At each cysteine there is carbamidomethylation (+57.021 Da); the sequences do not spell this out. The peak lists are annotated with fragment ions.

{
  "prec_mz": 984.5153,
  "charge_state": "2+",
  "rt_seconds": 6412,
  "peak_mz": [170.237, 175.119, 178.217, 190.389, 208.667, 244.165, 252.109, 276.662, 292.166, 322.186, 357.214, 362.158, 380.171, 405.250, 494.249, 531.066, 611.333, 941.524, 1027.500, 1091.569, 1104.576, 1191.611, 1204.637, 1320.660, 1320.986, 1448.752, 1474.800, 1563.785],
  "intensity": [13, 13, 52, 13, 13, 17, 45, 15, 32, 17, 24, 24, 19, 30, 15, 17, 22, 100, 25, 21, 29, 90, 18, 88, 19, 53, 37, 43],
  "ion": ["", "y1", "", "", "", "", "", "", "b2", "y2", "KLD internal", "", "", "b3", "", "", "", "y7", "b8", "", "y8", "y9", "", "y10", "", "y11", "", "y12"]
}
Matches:
1. YKLDKESYPVFYLFR (prob. 0.99)
Modified residues: none
Elemental formula: C97H138N20O24
Mass error: -1.6 ppm
Intensity explained: 60%
Bond coverage: 9 of 14
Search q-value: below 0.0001
Protein's organism: Homo sapiens

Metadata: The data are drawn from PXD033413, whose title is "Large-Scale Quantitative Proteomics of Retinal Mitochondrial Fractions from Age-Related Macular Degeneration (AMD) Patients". Derived from Homo sapiens. Recorded for this sample: material: retinal pigment epithelium, organelle-enriched fraction; clinical group: early AMD (Minnesota Grading System stage 2). Proteolysis was carried out with trypsin. Instrument: Orbitrap Fusion Lumos.